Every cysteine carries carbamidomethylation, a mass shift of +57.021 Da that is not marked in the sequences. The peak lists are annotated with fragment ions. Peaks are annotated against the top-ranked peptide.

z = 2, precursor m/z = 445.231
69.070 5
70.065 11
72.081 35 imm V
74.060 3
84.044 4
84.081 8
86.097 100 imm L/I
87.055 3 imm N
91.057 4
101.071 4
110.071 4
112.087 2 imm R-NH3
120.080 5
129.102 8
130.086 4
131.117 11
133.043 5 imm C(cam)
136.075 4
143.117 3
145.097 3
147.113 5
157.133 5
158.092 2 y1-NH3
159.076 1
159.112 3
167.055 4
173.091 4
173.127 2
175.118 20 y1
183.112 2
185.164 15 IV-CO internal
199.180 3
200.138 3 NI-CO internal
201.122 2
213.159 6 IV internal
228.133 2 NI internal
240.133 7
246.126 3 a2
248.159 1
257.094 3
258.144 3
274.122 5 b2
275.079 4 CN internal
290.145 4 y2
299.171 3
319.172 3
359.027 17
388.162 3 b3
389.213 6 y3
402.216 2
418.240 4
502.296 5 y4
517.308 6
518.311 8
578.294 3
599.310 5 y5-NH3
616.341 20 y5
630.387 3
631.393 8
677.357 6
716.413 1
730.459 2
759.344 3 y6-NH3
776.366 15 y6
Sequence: ICNIVDR
Match probability: 99%
Alternative assignments: none in contention
PTMs: only the fixed ones
Formula: C36H64N12O12S
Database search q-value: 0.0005
Source protein: Death domain-containing protein (MEDL_37179, A0A8S3T045)
Protein's organism: Mytilus edulis
Stretches of unproven order: none

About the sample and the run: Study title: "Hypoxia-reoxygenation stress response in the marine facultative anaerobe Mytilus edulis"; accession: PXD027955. Taxonomy: Mytilus edulis. Experimental condition: material: digestive gland mitochondria; extract: phosphoprotein enrichment; treatment: normoxic control. The digest was prepared with trypsin. For these measurements the instrument was Q Exactive.